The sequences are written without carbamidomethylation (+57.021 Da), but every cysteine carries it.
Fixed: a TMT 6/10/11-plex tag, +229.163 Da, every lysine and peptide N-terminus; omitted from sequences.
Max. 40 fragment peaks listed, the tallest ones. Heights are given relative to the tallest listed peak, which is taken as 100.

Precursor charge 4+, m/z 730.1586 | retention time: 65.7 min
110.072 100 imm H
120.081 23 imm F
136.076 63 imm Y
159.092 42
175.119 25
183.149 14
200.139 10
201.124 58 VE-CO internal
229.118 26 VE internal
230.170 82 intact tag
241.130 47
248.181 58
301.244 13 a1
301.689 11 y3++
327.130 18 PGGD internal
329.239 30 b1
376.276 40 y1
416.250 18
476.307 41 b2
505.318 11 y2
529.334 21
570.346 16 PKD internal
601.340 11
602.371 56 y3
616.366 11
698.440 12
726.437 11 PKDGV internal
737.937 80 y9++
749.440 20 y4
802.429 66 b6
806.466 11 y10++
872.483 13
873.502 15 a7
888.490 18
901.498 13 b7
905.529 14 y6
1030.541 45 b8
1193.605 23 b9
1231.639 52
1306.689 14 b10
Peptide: VFPGGDVEYLHPKDGVFPEK - 0.99
Mods: only the fixed ones
Formula: C129[13C]12H212N27[15N]3O36
Theoretical neutral mass: 2916.5994 Da
Cleavages seen: 13 of 19
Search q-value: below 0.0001
Precursor neutral mass: 2916.605 Da

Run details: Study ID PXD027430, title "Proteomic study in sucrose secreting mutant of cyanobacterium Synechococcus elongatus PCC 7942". The sample was obtained from Synechococcus elongatus PCC 7942 = FACHB-805. Sample details: strain: PCC 7942. enzyme=trypsin. Measured on Q Exactive HF.